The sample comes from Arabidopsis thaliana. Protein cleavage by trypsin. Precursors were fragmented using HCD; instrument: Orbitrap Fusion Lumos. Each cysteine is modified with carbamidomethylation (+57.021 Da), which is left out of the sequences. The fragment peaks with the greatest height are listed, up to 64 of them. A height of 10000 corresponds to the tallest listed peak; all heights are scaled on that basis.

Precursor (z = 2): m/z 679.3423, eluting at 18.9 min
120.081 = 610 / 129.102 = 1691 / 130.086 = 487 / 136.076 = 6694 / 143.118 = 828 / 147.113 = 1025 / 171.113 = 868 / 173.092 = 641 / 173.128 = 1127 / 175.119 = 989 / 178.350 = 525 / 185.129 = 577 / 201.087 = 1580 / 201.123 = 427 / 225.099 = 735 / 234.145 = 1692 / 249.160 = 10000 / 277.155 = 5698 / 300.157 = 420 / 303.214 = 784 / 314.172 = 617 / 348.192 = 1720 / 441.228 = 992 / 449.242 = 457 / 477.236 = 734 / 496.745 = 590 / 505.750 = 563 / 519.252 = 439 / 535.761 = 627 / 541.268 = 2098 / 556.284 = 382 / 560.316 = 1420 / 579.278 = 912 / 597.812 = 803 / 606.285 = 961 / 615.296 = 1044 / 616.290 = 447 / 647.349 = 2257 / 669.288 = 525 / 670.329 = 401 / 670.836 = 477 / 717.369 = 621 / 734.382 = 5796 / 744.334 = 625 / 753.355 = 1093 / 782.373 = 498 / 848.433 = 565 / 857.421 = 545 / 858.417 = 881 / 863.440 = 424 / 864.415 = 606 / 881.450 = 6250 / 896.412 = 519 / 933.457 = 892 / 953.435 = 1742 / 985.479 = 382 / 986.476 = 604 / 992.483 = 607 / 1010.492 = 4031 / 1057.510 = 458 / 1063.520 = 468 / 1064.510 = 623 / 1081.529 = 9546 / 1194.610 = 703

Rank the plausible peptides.
YLAEFSSGAERK, probability 0.99

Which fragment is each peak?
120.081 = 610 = Imm-F / 129.102 = 1691 = y1-H2O / 130.086 = 487 = y1-NH3 / 136.076 = 6694 = Imm-Y / 143.118 = 828 = ? / 147.113 = 1025 = y1 / 171.113 = 868 = ? / 173.092 = 641 = internal-AE-CO / 173.128 = 1127 = ? / 175.119 = 989 = ? / 178.350 = 525 = ? / 185.129 = 577 = internal-LA / 201.087 = 1580 = internal-AE / 201.123 = 427 = ? / 225.099 = 735 = ? / 234.145 = 1692 = ? / 249.160 = 10000 = a2 / 277.155 = 5698 = b2 / 300.157 = 420 = ? / 303.214 = 784 = y2 / 314.172 = 617 = internal-LAE / 348.192 = 1720 = b3 / 441.228 = 992 = y8^2+ / 449.242 = 457 = a4 / 477.236 = 734 = b4 / 496.745 = 590 = y9-H2O^2+ / 505.750 = 563 = y9^2+ / 519.252 = 439 = ? / 535.761 = 627 = ? / 541.268 = 2098 = y10^2+ / 556.284 = 382 = ? / 560.316 = 1420 = y5 / 579.278 = 912 = ? / 597.812 = 803 = y11^2+ / 606.285 = 961 = b11^2+ / 615.296 = 1044 = ? / 616.290 = 447 = ? / 647.349 = 2257 = y6 / 669.288 = 525 = ? / 670.329 = 401 = ? / 670.836 = 477 = ? / 717.369 = 621 = ? / 734.382 = 5796 = y7 / 744.334 = 625 = ? / 753.355 = 1093 = ? / 782.373 = 498 = ? / 848.433 = 565 = ? / 857.421 = 545 = ? / 858.417 = 881 = ? / 863.440 = 424 = y8-H2O / 864.415 = 606 = y8-NH3 / 881.450 = 6250 = y8 / 896.412 = 519 = ? / 933.457 = 892 = ? / 953.435 = 1742 = ? / 985.479 = 382 = ? / 986.476 = 604 = ? / 992.483 = 607 = y9-H2O / 1010.492 = 4031 = y9 / 1057.510 = 458 = ? / 1063.520 = 468 = y10-H2O / 1064.510 = 623 = y10-NH3 / 1081.529 = 9546 = y10 / 1194.610 = 703 = y11